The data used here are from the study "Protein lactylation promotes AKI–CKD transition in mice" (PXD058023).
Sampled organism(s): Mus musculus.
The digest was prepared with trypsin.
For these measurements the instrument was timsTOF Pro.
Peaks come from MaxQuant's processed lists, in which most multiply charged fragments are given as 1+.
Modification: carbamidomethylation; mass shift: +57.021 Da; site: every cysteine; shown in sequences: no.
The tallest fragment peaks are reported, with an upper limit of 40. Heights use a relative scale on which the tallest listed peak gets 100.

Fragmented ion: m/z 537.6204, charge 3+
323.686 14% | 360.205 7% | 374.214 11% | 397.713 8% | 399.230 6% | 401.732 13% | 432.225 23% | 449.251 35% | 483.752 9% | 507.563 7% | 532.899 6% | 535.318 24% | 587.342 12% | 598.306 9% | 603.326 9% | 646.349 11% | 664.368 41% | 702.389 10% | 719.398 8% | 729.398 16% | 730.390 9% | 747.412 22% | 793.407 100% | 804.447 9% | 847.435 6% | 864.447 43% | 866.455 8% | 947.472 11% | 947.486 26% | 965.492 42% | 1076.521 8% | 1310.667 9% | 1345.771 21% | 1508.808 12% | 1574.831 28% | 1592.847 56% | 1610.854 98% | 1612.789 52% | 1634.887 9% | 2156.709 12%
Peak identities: 535.318: y4, 664.368: y5, 793.407: y6, 864.447: y7, 965.492: y8, 1310.667: y10, 432.225: b4, 646.349: b5, 323.686: b5++, 747.412: b6, 374.214: b6++, 947.486: b8, 1076.521: b9, 847.435: y7-NH3, 729.398: b6-H2O, 730.390: b6-NH3, 1610.854: precursor
Candidate: KTAMK(+86.04)TAEEFLQK [high, 90%]
Modifications: hydroxyisobutyrylation on K5 | Formula: C71H119N17O23S | Cleavages seen: 7 of 12 | From protein: Scinderin (Scin, Q60604) | Location: 307-319 | Order not shown by the fragments: K1-A3, F10-K13